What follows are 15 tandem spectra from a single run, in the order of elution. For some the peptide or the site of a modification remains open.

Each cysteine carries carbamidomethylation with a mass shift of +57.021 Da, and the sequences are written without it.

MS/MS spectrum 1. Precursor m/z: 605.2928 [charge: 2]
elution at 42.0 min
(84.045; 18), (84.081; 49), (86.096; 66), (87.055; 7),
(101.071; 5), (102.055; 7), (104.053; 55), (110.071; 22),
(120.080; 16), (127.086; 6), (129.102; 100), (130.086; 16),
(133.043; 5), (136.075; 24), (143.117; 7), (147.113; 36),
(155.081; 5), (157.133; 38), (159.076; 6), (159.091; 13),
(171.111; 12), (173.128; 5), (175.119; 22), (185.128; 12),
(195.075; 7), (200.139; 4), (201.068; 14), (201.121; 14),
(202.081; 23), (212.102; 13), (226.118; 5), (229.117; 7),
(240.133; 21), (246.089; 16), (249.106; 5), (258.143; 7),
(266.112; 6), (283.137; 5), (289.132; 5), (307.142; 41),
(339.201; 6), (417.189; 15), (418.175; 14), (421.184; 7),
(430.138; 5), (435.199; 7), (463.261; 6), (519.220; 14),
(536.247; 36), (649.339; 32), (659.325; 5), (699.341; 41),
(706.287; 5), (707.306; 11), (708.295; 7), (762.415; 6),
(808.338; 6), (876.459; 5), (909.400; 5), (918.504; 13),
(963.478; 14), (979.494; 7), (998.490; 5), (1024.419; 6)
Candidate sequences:
1) MNSNIITQCK selected as M+1, high, 99%
Molecular formula: C48H85N15O17S2; Species: Mytilus edulis
Ions assigned: [(84.045, "imm. Q-NH3"), (84.081, "imm. K-NH3"), (86.096, "imm. L/I"), (87.055, "imm. N"), (101.071, "imm. Q"), (104.053, "imm. M"), (129.102, "y(1)-H2O+"), (130.086, "y(1)-NH3+"), (133.043, "imm. C(cam)"), (147.113, "y(1)+"), (246.089, "b(2)+"), (289.132, "y(2)-H2O+"), (307.142, "y(2)+"), (417.189, "y(3)-H2O+"), (418.175, "y(3)-NH3+"), (430.138, "b(4)-NH3+"), (435.199, "y(3)+"), (519.220, "y(4)-NH3+"), (536.247, "y(4)+"), (649.339, "y(5)+"), (762.415, "y(6)+"), (876.459, "y(7)+"), (963.478, "y(8)+")]

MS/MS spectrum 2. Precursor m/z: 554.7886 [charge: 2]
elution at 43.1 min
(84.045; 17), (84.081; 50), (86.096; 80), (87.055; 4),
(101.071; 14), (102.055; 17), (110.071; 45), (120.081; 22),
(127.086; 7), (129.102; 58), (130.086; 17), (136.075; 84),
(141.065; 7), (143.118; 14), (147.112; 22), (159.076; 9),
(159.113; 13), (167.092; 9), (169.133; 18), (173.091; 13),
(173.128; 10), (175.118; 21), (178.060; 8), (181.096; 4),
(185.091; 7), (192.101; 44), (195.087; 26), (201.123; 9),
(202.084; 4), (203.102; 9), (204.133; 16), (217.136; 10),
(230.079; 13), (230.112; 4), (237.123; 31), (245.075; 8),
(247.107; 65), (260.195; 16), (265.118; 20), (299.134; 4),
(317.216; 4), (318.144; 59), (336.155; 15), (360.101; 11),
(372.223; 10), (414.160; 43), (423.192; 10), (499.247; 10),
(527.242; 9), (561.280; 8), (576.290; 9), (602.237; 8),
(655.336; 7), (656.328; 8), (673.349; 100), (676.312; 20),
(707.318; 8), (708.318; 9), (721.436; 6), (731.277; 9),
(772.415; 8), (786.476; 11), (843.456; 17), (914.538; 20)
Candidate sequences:
1) YTAVPSNDLK selected as M+1, high, 99%
Molecular formula: C49H78N12O17; Species: Mytilus edulis
Ions assigned: [(84.081, "imm. K-NH3"), (86.096, "imm. L/I"), (87.055, "imm. N"), (129.102, "y(1)-H2O+"), (130.086, "y(1)-NH3+"), (136.075, "imm. Y"), (147.112, "y(1)+"), (173.091, "internal-TA"), (185.091, "internal-PS"), (237.123, "a(2)+"), (247.107, "b(2)-H2O+"), (260.195, "y(2)+"), (265.118, "b(2)+"), (299.134, "internal-PSN"), (318.144, "b(3)-H2O+"), (336.155, "b(3)+"), (414.160, "internal-PSND"), (527.242, "internal-PSNDL"), (576.290, "y(5)+"), (655.336, "y(6)-H2O+"), (656.328, "y(6)-NH3+"), (673.349, "y(6)+"), (772.415, "y(7)+"), (843.456, "y(8)+")]

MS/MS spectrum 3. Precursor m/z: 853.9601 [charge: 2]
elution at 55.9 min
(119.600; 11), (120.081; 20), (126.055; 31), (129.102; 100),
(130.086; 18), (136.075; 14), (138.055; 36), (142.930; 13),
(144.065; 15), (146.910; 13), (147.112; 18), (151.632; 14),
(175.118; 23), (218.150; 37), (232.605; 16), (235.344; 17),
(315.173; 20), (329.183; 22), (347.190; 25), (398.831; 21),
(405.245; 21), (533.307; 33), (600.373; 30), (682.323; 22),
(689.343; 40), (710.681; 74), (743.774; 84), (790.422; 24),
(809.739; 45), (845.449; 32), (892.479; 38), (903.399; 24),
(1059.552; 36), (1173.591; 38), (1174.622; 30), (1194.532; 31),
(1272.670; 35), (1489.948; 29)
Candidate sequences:
1) KGFTVNIEKDAGVEAK selected as M+1, fairly high, 90%
Molecular formula: C75H124N20O25; Species: Mytilus edulis
Ions assigned: [(120.081, "imm. F"), (129.102, "y(1)-H2O+"), (130.086, "y(1)-NH3+"), (147.112, "y(1)+"), (218.150, "y(2)+"), (329.183, "y(3)-H2O+"), (347.190, "y(3)+"), (533.307, "b(5)+"), (689.343, "y(7)+"), (1059.552, "y(10)+"), (1173.591, "y(11)+"), (1272.670, "y(12)+")]

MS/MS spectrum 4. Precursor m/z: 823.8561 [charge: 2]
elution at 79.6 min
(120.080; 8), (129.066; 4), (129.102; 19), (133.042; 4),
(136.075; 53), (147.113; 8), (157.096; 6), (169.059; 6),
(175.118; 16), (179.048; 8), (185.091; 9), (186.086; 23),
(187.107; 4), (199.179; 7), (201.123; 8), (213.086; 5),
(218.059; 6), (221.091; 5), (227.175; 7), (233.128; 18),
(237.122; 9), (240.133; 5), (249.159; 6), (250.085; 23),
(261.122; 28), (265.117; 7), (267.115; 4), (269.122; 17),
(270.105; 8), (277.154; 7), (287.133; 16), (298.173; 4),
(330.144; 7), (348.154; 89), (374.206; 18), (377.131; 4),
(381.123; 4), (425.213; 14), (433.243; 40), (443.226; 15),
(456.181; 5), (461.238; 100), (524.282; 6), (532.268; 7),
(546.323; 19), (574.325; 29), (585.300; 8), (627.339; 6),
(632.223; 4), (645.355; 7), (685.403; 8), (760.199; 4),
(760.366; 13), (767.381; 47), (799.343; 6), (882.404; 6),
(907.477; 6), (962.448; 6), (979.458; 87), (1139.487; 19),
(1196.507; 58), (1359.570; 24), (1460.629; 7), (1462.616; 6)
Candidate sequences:
1) GQTYGCPDGWVSYR selected as M+1, high, 99%
Molecular formula: C72H100N20O23S; Species: Mytilus edulis
Ions assigned: [(133.042, "imm. C(cam)"), (136.075, "imm. Y"), (169.059, "b(2)-NH3+"), (175.118, "y(1)+"), (186.086, "b(2)+"), (269.122, "b(3)-H2O+"), (270.105, "b(3)-NH3+"), (287.133, "b(3)+"), (381.123, "internal-YGC"), (425.213, "y(3)+"), (524.282, "y(4)+"), (767.381, "y(6)+"), (882.404, "y(7)+"), (979.458, "y(8)+"), (1139.487, "y(9)+"), (1196.507, "y(10)+"), (1359.570, "y(11)+"), (1460.629, "y(12)+")]

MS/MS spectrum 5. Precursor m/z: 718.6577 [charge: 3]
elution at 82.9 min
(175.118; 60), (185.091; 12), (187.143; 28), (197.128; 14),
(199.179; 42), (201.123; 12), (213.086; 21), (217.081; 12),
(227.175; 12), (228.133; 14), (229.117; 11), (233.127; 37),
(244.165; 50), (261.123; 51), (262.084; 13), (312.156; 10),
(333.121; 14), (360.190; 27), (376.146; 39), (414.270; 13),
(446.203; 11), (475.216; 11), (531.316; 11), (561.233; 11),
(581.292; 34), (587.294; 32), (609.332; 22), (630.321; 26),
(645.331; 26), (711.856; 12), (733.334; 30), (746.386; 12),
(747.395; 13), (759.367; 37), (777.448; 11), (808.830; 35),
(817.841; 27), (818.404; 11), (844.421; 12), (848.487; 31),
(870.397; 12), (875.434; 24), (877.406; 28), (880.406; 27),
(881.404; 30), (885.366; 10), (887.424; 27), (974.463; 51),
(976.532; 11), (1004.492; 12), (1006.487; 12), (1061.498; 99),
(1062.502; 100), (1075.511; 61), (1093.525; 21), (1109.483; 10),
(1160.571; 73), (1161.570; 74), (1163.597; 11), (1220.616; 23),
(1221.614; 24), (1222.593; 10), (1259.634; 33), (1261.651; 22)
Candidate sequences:
1) NM[Oxidation]AIDMGSEITSQNNQLDR selected as M+1, high, 99%
Molecular formula: C84H141N27O35S2; Species: Mytilus edulis
Ions assigned: [(175.118, "y(1)+"), (262.084, "b(2)+"), (333.121, "b(3)+"), (446.203, "b(4)+"), (561.233, "b(5)+"), (645.331, "y(5)+"), (759.367, "y(6)+"), (870.397, "y(7)-NH3+"), (887.424, "y(7)+"), (974.463, "y(8)+"), (1075.511, "y(9)+")]

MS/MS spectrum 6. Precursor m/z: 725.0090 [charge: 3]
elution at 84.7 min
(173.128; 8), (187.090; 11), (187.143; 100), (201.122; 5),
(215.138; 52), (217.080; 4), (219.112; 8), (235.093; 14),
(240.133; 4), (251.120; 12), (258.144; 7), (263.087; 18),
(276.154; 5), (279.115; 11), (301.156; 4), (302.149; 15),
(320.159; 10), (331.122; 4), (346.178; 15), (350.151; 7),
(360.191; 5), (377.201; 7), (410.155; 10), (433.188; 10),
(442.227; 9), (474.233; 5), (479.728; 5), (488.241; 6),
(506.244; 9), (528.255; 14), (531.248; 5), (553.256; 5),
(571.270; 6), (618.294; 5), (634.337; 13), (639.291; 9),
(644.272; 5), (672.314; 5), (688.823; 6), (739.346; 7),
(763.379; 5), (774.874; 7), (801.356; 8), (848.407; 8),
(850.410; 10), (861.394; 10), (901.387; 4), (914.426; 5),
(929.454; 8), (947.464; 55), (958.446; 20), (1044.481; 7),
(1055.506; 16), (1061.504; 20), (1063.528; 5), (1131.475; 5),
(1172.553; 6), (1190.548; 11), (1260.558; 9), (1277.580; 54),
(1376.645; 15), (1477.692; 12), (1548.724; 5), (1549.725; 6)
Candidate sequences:
1) TLMMFATVSENPSEKETEK selected as M+1, high, 99%
Molecular formula: C92H150N22O34S2
Ions assigned: [(173.128, "internal-TV-CO"), (187.143, "a(2)+"), (201.122, "internal-TV"), (215.138, "b(2)+"), (217.080, "internal-SE"), (219.112, "internal-FA"), (235.093, "internal-MM-CO"), (251.120, "internal-MF-CO"), (258.144, "y(2)-H2O+"), (263.087, "internal-MM"), (276.154, "y(2)+"), (279.115, "internal-MF"), (302.149, "internal-FAT-H2O"), (320.159, "internal-FAT"), (331.122, "internal-SEN"), (346.178, "b(3)+"), (350.151, "internal-MFA"), (377.201, "y(3)+"), (410.155, "internal-MMF"), (442.227, "internal-PSEK"), (474.233, "y(8)++"), (506.244, "y(4)+"), (571.270, "internal-PSEKE"), (634.337, "y(5)+"), (639.291, "y(11)++"), (672.314, "internal-PSEKET"), (688.823, "y(12)++"), (739.346, "y(13)++"), (763.379, "y(6)+"), (774.874, "y(14)++"), (848.407, "y(15)++"), (850.410, "y(7)+"), (929.454, "y(8)-H2O+"), (947.464, "y(8)+"), (1044.481, "y(9)-NH3+"), (1061.504, "y(9)+"), (1190.548, "y(10)+"), (1260.558, "y(11)-NH3+"), (1277.580, "y(11)+"), (1376.645, "y(12)+"), (1477.692, "y(13)+"), (1548.724, "y(14)+"), (1549.725, "y(14)+ iso1")]

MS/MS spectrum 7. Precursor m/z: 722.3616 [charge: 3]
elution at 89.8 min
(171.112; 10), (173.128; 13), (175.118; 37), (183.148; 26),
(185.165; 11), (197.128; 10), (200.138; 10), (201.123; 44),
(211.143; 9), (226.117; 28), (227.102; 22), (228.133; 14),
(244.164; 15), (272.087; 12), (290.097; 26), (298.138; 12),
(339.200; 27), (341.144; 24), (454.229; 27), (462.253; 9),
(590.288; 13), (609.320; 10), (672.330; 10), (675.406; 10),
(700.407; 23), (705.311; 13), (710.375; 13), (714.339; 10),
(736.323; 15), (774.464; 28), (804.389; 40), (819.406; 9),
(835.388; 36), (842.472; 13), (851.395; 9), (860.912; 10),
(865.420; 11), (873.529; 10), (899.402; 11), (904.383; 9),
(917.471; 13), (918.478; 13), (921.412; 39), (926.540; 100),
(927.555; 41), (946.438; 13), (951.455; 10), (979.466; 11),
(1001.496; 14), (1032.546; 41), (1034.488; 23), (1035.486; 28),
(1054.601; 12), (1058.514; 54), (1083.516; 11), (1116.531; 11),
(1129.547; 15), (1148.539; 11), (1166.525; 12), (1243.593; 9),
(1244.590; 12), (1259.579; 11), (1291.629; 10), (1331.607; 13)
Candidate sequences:
1) YYHGESIAINVLVDNNTNK selected as M+1, fairly high, 90%
Molecular formula: C95H146N26O32; Species: Mytilus edulis
Ions assigned: [(590.288, "y(5)+"), (672.330, "b(12)-NH3++"), (705.311, "y(6)+"), (804.389, "y(7)+"), (917.471, "y(8)+"), (918.478, "y(8)+ iso1"), (921.412, "b(8)+"), (1034.488, "b(9)+"), (1035.486, "b(9)+ iso1"), (1148.539, "b(10)+")]

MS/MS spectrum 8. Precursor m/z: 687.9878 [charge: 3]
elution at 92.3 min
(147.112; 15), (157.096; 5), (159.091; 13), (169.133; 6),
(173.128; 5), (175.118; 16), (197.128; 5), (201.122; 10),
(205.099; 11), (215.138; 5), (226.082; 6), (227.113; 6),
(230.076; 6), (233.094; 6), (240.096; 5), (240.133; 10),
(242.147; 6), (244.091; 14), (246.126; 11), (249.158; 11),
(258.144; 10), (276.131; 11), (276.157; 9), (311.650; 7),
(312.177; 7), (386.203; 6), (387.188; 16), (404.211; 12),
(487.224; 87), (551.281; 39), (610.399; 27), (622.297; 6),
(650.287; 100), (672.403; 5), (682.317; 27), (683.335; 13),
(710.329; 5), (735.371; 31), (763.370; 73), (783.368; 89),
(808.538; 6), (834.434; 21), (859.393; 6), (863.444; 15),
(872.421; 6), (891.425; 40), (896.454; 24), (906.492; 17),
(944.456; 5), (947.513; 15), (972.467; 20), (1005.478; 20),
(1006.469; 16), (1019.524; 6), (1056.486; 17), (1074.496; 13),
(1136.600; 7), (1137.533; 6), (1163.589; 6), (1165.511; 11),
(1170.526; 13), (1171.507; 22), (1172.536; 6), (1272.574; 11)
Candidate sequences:
1) SRQDYIQNCITMFQEK selected as M+1, high, 98%
Molecular formula: C87H137N25O29S2
Ions assigned: [(147.112, "y(1)+"), (197.128, "internal-IT-H2O"), (205.099, "internal-TM-CO"), (215.138, "internal-IT"), (227.113, "b(2)-NH3+"), (233.094, "internal-TM"), (242.147, "internal-IQ"), (244.091, "internal-QD"), (258.144, "y(2)-H2O+"), (276.131, "internal-FQ"), (276.157, "y(2)+"), (386.203, "y(3)-H2O+"), (387.188, "y(3)-NH3+"), (404.211, "y(3)+"), (487.224, "b(4)+"), (551.281, "y(4)+"), (650.287, "b(5)+"), (682.317, "y(5)+"), (735.371, "a(6)+"), (763.370, "b(6)+"), (783.368, "y(6)+"), (891.425, "b(7)+"), (896.454, "y(7)+"), (1005.478, "b(8)+"), (1056.486, "y(8)+"), (1165.511, "b(9)+"), (1170.526, "y(9)+")]

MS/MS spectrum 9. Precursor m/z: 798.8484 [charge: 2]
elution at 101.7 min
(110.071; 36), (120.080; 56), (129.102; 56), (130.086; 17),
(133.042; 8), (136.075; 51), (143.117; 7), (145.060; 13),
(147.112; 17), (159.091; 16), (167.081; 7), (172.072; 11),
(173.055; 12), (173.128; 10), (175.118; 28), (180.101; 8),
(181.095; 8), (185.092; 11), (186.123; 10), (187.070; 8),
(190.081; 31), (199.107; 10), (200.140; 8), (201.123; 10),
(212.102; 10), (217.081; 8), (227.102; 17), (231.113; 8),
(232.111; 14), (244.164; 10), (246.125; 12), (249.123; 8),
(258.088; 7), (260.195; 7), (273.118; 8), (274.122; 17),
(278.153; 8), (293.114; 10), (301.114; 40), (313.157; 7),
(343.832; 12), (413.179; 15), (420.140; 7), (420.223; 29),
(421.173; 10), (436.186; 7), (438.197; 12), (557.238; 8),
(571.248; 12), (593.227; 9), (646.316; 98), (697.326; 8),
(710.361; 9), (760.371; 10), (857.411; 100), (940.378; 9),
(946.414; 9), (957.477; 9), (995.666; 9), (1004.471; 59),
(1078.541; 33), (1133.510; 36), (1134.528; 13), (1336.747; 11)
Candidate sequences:
1) N[Deamidated]GQYEFPNPEWSK, fairly high, 95%
Molecular formula: C73H97N17O24; Precursor mass error: -4.4 ppm
Ions assigned: [(120.080, "imm. F"), (129.102, "y(1)-H2O+"), (130.086, "y(1)-NH3+"), (136.075, "imm. Y"), (145.060, "a(2)+"), (147.112, "y(1)+"), (159.091, "imm. W"), (173.055, "b(2)+"), (199.107, "internal-PE-CO"), (212.102, "internal-PN"), (227.102, "internal-PE"), (273.118, "a(3)+"), (293.114, "internal-YE"), (301.114, "b(3)+"), (413.179, "internal-PEW"), (420.223, "y(3)+"), (421.173, "internal-QYE"), (438.197, "internal-PNPE"), (593.227, "b(5)+"), (646.316, "y(5)+"), (760.371, "y(6)+"), (857.411, "y(7)+"), (1004.471, "y(8)+"), (1133.510, "y(9)+")]

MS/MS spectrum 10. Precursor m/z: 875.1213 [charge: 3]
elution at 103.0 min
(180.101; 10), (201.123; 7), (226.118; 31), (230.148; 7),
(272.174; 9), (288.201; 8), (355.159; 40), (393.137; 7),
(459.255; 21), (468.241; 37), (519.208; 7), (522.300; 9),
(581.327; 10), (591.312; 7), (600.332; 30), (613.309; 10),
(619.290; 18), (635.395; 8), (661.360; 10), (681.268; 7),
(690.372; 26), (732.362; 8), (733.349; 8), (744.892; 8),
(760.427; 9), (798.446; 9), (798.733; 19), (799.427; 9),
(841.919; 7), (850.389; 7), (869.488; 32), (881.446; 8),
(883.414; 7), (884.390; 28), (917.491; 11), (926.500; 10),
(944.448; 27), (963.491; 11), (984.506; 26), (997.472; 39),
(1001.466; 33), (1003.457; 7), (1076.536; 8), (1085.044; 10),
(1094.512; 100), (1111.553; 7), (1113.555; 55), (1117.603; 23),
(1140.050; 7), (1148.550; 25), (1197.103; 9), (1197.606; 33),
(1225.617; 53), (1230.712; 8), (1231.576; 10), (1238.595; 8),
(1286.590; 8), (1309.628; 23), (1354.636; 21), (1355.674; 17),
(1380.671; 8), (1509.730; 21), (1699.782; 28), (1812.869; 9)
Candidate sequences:
1) TKPQEILLGGDDNKEDAYIAYLR selected as M+1, high, 99%
Molecular formula: C116H184N30O39
Ions assigned: [(230.148, "b(2)+"), (288.201, "y(2)+"), (355.159, "internal-PQE"), (468.241, "internal-PQEI"), (522.300, "y(4)+"), (581.327, "internal-PQEIL"), (635.395, "y(5)+"), (798.446, "y(6)+"), (850.389, "y(15)++"), (869.488, "y(7)+"), (963.491, "y(17)++"), (984.506, "y(8)+"), (1113.555, "y(9)+"), (1140.050, "y(20)-NH3++"), (1148.550, "y(20)++"), (1197.103, "y(21)++"), (1197.606, "y(21)++ iso1"), (1355.674, "y(11)+"), (1699.782, "y(15)+"), (1812.869, "y(16)+")]

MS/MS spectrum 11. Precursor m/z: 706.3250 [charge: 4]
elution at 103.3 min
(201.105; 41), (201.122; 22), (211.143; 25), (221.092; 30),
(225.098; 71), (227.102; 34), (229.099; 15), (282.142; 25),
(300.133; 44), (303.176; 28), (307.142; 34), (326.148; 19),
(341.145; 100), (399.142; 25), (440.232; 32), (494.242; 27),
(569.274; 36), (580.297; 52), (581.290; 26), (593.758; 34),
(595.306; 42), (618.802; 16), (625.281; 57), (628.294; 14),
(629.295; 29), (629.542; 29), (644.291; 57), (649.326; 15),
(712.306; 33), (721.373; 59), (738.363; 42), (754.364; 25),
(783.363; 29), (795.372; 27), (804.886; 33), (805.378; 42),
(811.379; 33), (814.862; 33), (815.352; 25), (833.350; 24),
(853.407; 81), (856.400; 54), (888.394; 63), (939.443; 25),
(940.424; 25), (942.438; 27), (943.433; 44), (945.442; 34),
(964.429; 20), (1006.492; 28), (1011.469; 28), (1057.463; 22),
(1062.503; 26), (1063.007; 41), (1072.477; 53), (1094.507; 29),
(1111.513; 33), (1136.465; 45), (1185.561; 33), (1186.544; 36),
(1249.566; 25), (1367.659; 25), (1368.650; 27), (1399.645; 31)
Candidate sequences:
1) GYSPPMPAMIFGQGHIETFDGM[Oxidation]HQR selected as M+2, fairly high, 90%
Molecular formula: C124H182N34O36S3; Species: Mytilus edulis
Ions assigned: [(221.092, "b(2)+"), (282.142, "internal-SPP"), (303.176, "y(2)+"), (440.232, "y(3)+"), (494.242, "internal-PPMPA"), (625.281, "y(10)++"), (644.291, "y(5)+"), (712.306, "b(7)-H2O+"), (814.862, "y(14)++"), (856.400, "y(15)-CH4SO++"), (888.394, "y(15)++"), (943.433, "y(8)-CH4SO+"), (1062.503, "y(19)-CH4SO++"), (1063.007, "y(19)-CH4SO++ iso1"), (1072.477, "y(9)-CH4SO+"), (1094.507, "y(19)++"), (1136.465, "y(9)+"), (1185.561, "y(10)-CH4SO+"), (1249.566, "b(12)+")]

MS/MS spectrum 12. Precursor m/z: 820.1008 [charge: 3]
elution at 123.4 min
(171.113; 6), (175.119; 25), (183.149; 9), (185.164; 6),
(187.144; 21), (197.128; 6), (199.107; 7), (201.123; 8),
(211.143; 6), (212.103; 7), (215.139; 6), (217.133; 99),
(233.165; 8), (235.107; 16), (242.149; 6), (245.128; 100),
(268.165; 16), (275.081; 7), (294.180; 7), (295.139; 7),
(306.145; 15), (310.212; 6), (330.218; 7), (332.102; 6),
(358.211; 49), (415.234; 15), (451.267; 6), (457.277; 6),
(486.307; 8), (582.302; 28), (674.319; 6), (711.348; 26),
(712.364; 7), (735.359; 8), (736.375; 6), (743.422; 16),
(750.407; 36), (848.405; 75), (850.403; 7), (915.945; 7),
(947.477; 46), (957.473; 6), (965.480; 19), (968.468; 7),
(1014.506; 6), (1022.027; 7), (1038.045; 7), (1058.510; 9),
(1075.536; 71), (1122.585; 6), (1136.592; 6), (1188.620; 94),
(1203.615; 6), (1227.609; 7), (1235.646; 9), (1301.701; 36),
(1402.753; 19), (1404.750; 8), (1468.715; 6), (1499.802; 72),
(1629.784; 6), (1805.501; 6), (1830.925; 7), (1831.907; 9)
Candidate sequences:
1) GLPFIVGCNPTILQVHEMYIR selected as M+1, high, 99%
Molecular formula: C112H177N29O29S2
Ions assigned: [(171.113, "b(2)+"), (175.119, "y(1)+"), (183.149, "internal-LP-CO"), (187.144, "internal-TI-CO"), (197.128, "internal-TI-H2O"), (199.107, "internal-PT"), (211.143, "internal-LP"), (212.103, "internal-NP"), (215.139, "internal-TI"), (217.133, "internal-PF-CO"), (242.149, "internal-LQ"), (245.128, "internal-PF"), (268.165, "b(3)+"), (275.081, "internal-CN"), (332.102, "internal-GCN"), (358.211, "internal-LPF"), (415.234, "b(4)+"), (451.267, "y(3)+"), (457.277, "internal-PFIV"), (582.302, "y(4)+"), (711.348, "y(5)+"), (750.407, "y(12)++"), (848.405, "y(6)+"), (915.945, "y(15)++"), (947.477, "y(7)+"), (965.480, "y(16)++"), (1022.027, "y(17)++"), (1058.510, "y(8)-NH3+"), (1075.536, "y(8)+"), (1188.620, "y(9)+"), (1301.701, "y(10)+"), (1402.753, "y(11)+"), (1499.802, "y(12)+")]

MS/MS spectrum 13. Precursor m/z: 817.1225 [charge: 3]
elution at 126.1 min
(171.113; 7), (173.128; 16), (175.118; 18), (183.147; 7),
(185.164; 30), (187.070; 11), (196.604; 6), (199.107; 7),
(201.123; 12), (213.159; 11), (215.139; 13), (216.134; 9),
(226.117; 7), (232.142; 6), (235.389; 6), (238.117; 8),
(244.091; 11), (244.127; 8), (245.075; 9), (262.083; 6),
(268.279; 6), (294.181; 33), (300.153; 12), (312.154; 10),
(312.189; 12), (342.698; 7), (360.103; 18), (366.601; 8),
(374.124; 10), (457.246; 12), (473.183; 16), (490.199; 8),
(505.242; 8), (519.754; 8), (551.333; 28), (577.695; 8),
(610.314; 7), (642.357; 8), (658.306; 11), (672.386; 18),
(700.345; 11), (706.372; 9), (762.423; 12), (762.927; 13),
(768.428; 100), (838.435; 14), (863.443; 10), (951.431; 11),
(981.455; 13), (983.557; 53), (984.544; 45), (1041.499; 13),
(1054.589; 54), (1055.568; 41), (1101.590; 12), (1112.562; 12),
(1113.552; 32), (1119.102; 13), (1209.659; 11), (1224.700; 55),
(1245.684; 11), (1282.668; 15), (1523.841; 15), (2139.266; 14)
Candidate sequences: unidentified

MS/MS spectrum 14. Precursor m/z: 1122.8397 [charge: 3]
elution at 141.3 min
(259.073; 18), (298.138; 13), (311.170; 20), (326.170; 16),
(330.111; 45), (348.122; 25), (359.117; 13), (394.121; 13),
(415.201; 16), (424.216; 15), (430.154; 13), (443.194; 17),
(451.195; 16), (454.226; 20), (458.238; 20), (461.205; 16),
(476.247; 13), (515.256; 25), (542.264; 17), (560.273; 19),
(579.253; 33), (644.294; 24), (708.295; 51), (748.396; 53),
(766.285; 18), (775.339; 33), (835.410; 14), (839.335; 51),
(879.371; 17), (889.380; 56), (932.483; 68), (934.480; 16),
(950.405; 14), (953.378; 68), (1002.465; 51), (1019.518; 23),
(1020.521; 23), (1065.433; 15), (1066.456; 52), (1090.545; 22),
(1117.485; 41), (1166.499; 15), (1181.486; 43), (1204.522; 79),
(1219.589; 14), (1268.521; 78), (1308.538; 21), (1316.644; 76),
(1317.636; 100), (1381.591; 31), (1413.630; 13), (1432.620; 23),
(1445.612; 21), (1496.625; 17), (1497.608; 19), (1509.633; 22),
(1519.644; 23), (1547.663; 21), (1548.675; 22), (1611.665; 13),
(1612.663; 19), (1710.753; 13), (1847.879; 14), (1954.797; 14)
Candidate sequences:
1) GLGTFSLNEDALKDEYDDLSDLNMEQM[Oxidation]ER selected as M+2, low, 55%
2) GLGTFSLN[Deamidated]EDALKDEYDDLSDLNMEQM[Oxidation]ER selected as M+1, very low, 35%
Species: Mytilus edulis
Ions assigned for the leading candidate: [(311.170, "b(4)-H2O+"), (359.117, "internal-NED"), (394.121, "internal-YDD"), (430.154, "internal-NEDA"), (451.195, "y(3)+"), (458.238, "b(5)-H2O+"), (476.247, "b(5)+"), (515.256, "y(4)-CH4SO+"), (579.253, "y(4)+"), (644.294, "y(5)-CH4SO+"), (708.295, "y(5)+"), (775.339, "y(6)-CH4SO+"), (839.335, "y(6)+"), (889.380, "y(7)-CH4SO+"), (953.378, "y(7)+"), (1002.465, "y(8)-CH4SO+"), (1065.433, "y(17)-NH3++"), (1066.456, "y(8)+"), (1117.485, "y(9)-CH4SO+"), (1181.486, "y(9)+"), (1204.522, "y(10)-CH4SO+"), (1268.521, "y(10)+"), (1381.591, "y(11)+"), (1496.625, "y(12)+"), (1509.633, "y(25)-H2O++"), (1547.663, "y(13)-CH4SO+"), (1548.675, "y(13)-CH4SO+ iso1"), (1611.665, "y(13)+"), (1612.663, "y(13)+ iso1"), (1954.797, "y(16)-CH4SO+")]

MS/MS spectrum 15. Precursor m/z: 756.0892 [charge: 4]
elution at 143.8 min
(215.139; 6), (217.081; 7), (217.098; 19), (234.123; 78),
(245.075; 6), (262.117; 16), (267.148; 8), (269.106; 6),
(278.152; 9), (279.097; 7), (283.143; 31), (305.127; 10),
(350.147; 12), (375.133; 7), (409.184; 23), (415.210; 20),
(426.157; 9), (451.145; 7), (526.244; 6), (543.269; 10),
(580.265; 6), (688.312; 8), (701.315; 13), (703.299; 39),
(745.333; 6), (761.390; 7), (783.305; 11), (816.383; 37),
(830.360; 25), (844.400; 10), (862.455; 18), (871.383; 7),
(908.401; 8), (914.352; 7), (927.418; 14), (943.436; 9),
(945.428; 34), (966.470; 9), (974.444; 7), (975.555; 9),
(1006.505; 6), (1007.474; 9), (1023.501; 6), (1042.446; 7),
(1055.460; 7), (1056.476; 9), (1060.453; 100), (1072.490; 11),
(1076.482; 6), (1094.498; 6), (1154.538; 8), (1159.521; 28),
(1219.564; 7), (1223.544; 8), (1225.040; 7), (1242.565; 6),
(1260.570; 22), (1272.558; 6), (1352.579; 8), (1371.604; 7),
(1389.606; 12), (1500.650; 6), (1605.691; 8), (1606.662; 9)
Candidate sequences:
1) NFFYDGDTLKDVSEETVDELCQHMK selected as M+1, high, 99%
Molecular formula: C130H194N32O47S2; Species: Mytilus edulis
Ions assigned: [(215.139, "internal-TL"), (217.081, "internal-DT"), (234.123, "a(2)+"), (245.075, "internal-DE"), (262.117, "b(2)+"), (269.106, "internal-HM"), (278.152, "y(2)+"), (279.097, "internal-YD"), (409.184, "b(3)+"), (415.210, "y(3)+"), (426.157, "internal-CQH"), (451.145, "internal-YDGD"), (526.244, "y(4)-NH3+"), (543.269, "y(4)+"), (580.265, "y(9)++"), (703.299, "y(5)+"), (816.383, "y(6)+"), (871.383, "y(22)+++"), (927.418, "y(7)-H2O+"), (945.428, "y(7)+"), (974.444, "y(16)++"), (1042.446, "y(8)-H2O+"), (1060.453, "y(8)+"), (1072.490, "y(18)-H2O++"), (1159.521, "y(9)+"), (1225.040, "y(21)++"), (1242.565, "y(10)-H2O+"), (1260.570, "y(10)+"), (1371.604, "y(11)-H2O+"), (1389.606, "y(11)+"), (1500.650, "y(12)-H2O+"), (1605.691, "y(13)+")]

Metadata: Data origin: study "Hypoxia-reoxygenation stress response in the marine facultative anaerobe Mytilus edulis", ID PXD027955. Organism of origin: Mytilus edulis. Sample conditions: material: digestive gland mitochondria; extract: phosphoprotein enrichment; treatment: hypoxia-reoxygenation (10 min anoxia, 15 min reoxygenation). Enzyme used for proteolysis: trypsin. Spectrometer: Q Exactive.